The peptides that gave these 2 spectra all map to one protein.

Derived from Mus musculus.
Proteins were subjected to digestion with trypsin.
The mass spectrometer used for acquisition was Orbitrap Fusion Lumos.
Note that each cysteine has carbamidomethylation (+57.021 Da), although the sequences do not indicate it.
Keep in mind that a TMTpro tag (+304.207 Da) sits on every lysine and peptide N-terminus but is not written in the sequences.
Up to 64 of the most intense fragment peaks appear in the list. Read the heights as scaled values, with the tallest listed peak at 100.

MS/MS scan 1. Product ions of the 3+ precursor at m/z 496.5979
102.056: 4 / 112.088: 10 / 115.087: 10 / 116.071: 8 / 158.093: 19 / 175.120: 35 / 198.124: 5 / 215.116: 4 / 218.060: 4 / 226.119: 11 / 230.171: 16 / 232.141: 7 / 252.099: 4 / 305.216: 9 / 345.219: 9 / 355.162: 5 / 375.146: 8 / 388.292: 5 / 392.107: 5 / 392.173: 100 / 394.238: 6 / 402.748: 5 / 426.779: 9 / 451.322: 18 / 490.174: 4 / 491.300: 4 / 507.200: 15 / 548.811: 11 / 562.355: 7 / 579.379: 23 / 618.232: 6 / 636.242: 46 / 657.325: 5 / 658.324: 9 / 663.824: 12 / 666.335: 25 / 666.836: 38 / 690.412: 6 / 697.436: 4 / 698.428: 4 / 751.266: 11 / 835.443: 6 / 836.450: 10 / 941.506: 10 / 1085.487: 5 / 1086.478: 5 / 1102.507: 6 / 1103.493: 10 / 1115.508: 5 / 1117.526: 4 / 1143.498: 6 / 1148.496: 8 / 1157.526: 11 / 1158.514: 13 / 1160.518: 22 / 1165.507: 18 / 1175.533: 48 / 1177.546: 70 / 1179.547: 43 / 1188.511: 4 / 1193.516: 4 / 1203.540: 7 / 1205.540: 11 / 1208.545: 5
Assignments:
imm. E: 102.056
imm. R-NH3: 112.088
y1-NH3+: 158.093
y1+: 175.120
y2-NH3+: 215.116
y2+: 232.141
whole tag: 305.216
y3-NH3+: 375.146
y3+: 392.173
b2++: 426.779
y4-NH3+: 490.174
b3++: 491.300
y4+: 507.200
b4++: 548.811
y5-H2O+: 618.232
y5+: 636.242
y6+: 751.266
ID: KDEDCGR, probability 99%

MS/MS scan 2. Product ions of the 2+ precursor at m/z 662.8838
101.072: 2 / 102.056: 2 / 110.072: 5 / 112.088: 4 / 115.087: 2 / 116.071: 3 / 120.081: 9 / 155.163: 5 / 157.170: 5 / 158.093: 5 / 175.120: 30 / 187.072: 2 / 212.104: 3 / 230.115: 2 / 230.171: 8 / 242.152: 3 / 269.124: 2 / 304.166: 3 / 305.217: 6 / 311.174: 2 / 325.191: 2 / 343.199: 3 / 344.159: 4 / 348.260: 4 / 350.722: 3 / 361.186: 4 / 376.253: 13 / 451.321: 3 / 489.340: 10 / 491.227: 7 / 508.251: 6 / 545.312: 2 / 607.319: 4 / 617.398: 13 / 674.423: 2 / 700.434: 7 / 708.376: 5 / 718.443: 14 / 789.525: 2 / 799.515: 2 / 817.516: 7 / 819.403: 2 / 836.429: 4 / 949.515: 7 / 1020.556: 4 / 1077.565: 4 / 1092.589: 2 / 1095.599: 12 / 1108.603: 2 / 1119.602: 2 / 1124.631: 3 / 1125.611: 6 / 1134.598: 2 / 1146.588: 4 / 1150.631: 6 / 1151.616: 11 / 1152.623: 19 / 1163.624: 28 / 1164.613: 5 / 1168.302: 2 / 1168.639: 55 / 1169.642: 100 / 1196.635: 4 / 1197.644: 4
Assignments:
imm. Q: 101.072
imm. E: 102.056
imm. R-NH3: 112.088
imm. F: 120.081
y1-NH3+: 158.093
y1+: 175.120
y2+: 304.166
whole tag: 305.217
int LQT-H2O: 325.191
int LQT: 343.199
y3-NH3+: 344.159
a1+: 348.260
y3+: 361.186
b1+: 376.253
b2+: 489.340
y4-NH3+: 491.227
y4+: 508.251
y5+: 607.319
b3+: 617.398
b4-H2O+: 700.434
y6+: 708.376
b4+: 718.443
b5-H2O+: 799.515
b5+: 817.516
y7-NH3+: 819.403
y7+: 836.429
y8+: 949.515
b8+: 1150.631
ID: ALQTVFGER, probability 99%

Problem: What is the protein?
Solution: Cholesterol 24-hydroxylase (Cyp46a1, Q9WVK8).

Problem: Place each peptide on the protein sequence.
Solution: KDEDCGR (52-58), ALQTVFGER (111-119).

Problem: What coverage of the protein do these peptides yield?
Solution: Of 500 residues, they cover 16 (3%).